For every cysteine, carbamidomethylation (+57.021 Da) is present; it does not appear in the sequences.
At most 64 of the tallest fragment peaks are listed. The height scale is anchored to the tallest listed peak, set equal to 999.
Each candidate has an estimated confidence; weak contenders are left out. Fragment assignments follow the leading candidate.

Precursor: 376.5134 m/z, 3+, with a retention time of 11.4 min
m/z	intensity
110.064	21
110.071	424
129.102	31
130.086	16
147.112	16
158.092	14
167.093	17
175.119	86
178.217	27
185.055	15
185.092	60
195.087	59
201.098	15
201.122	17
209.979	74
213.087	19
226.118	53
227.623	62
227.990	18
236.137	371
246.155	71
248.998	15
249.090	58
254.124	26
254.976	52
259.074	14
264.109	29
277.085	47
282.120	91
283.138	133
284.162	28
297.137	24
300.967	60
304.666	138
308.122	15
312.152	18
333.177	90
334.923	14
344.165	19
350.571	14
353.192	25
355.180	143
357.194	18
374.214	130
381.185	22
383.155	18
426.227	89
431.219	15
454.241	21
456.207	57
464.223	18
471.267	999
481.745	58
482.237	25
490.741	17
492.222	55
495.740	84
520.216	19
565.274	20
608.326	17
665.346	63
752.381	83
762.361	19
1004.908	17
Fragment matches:
y1	175.119
y2	246.155
y3	374.214
y4	471.267
y4++	236.137
y5	608.326
y5++	304.666
y6	665.346
y6++	333.177
y7	752.381
y8++	426.227
b2	277.085
y1-NH3	158.092
y4-NH3	454.241
y4-NH3++	227.623
y9-H2O++	481.745
y9-NH3++	482.237
b2-CH4SO	213.087
b2-H2O	259.074
b3-CH4SO	312.152
b5-CH4SO	456.207
a2	249.090
precursor-CH4SO+++	355.180
GH-CO internal	167.093
GH internal	195.087
PQ internal	226.118
SGH-H2O internal	264.109
SGH internal	282.120
VSGH internal	381.185
immonium H	110.071
Top candidate: M(ox)EVSGHPQAR
P(correct): 0.99
Mods: oxidation on M1
Chemical formula: C45H74N16O16S
Calculated mass: 1126.5189 Da
Precursor error: -0.5 ppm
Observed mass: 1126.518 Da
Order not shown by the fragments: M1-E2

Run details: Sample conditions: run type: standard; material: synthetic tryptic peptide pool. MS instrument: Orbitrap Fusion ETD | fragmentation: HCD. The peptides are synthetic standards.